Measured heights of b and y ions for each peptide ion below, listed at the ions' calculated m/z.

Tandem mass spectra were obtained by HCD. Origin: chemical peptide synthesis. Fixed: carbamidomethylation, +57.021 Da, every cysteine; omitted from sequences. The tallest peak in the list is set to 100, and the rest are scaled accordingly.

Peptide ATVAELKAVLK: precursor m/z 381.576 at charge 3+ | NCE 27
147.113=22 y1+
173.092=36 b2+
260.197=11 y2+
272.160=4 b3+
336.244=12 y6++
359.265=4 y3+
400.766=9 y7++
430.302=17 y4+
436.284=100 y8++
442.266=3 b9++
485.818=70 y9++
536.342=24 y10++
558.397=15 y5+
671.481=20 y6+
800.524=20 y7+
871.561=30 y8+

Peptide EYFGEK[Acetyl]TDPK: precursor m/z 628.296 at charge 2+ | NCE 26
147.113=4 y1+
244.166=100 y2+
293.113=32 b2+
359.193=8 y3+
408.709=5 y7++
440.182=2 b3+
460.240=15 y4+
482.243=46 y8++
555.243=4 b9++
563.774=4 y9++
626.246=2 b5+
630.346=26 y5+
759.388=13 y6+
796.351=2 b6+
816.410=71 y7+
963.478=45 y8+
1012.426=3 b8+

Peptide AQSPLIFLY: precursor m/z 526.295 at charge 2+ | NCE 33
182.081=100 y1+
200.103=19 b2+
287.135=9 b3+
295.165=40 y2+
384.188=2 b4+
442.234=5 y3+
497.272=20 b5+
610.356=45 b6+
757.424=35 b7+
765.455=2 y6+
852.487=4 y7+
870.508=6 b8+

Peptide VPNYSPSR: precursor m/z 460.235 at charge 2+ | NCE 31
175.119=6 y1+
197.128=6 b2+
262.151=1 y2+
311.171=3 b3+
359.204=32 y3+
410.701=100 y7++
446.236=38 y4+
609.299=60 y5+
723.342=85 y6+
820.395=26 y7+

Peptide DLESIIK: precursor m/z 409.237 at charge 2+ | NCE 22
147.113=8 y1+
229.118=26 b2+
260.197=6 y2+
351.723=5 y6++
358.161=3 b3+
373.281=2 y3+
460.313=21 y4+
589.356=100 y5+
702.440=1 y6+

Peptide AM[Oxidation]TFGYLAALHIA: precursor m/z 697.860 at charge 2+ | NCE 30
203.139=6 y2+
219.080=100 b2+
320.127=61 b3+
340.198=76 y3+
453.282=22 y4+
467.196=9 b4+
524.319=24 y5+
595.356=43 y6+
653.337=6 b12++
708.440=33 y7+
871.504=21 y8+
928.525=63 y9+
1075.594=36 y10+
1176.641=58 y11+

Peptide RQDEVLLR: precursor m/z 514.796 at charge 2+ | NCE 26
175.119=100 y1+
285.167=10 b2+
288.203=3 y2+
371.198=9 b6++
400.194=77 b3+
427.740=4 b7++
500.355=29 y4+
529.237=37 b4+
628.305=30 b5+
629.398=70 y5+
741.389=67 b6+
744.425=21 y6+
854.473=86 b7+
872.484=37 y7+

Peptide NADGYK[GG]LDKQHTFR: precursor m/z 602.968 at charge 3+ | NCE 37
175.119=47 y1+
186.087=48 b2+
280.651=11 y4++
301.114=8 b3+
322.187=31 y2+
408.727=20 y6++
423.235=69 y3+
466.241=12 y7++
522.783=24 y8++
560.294=100 y4+
643.852=53 y9++
688.353=70 y5+
725.383=25 y10++
753.894=43 y11++
811.408=30 y12++
816.448=74 y6+
846.926=11 y13++
931.474=90 y7+
1044.558=90 y8+
1286.696=7 y9+

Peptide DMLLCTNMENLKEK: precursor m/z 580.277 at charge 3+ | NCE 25
147.113=3 y1+
247.075=51 b2+
276.155=3 y2+
360.159=22 b3+
404.250=3 y3+
473.243=3 b4+
503.255=2 y8++
553.779=9 y9++
631.377=3 y5+
633.794=74 y10++
690.336=93 y11++
746.879=100 y12++
760.420=5 y6+
891.460=3 y7+
1005.503=5 y8+
1106.551=9 y9+
1266.582=4 y10+

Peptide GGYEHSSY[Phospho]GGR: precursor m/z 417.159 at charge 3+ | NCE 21
115.050=17 b2+
266.599=1 y4++
278.114=3 b3+
289.162=14 y3+
310.115=2 y5++
353.631=4 y6++
422.161=25 y7++
486.682=63 y8++
532.192=8 y4+
568.214=100 y9++
596.725=13 y10++
619.224=3 y5+
706.256=9 y6+

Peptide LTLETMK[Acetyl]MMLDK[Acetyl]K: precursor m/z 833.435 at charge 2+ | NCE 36
147.113=13 y1+
215.139=64 b2+
317.218=100 y2+
432.245=47 y3+
545.329=42 y4+
676.370=44 y5+
807.410=48 y6+
977.516=37 y7+
1108.556=20 y8+
1209.604=28 y9+
1338.647=11 y10+
1451.731=3 y11+

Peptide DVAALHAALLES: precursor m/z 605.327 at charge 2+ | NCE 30
106.050=22 y1+
215.103=31 b2+
235.092=22 y2+
286.140=12 b3+
348.177=7 y3+
357.177=9 b4+
375.201=4 b8++
431.743=4 b9++
461.261=1 y4+
470.261=3 b5+
488.285=2 b10++
607.320=14 b6+
678.357=23 b7+
740.394=2 y7+
749.394=58 b8+
853.478=2 y8+
862.478=100 b9+
924.515=2 y9+
975.562=36 b10+
995.552=8 y10+
1104.605=6 b11+

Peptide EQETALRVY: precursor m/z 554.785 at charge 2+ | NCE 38
182.081=27 y1+
258.108=19 b2+
281.150=9 y2+
387.151=2 b3+
437.251=51 y3+
550.335=81 y4+
621.372=94 y5+
722.420=100 y6+
828.421=5 b7+
851.462=96 y7+
979.521=2 y8+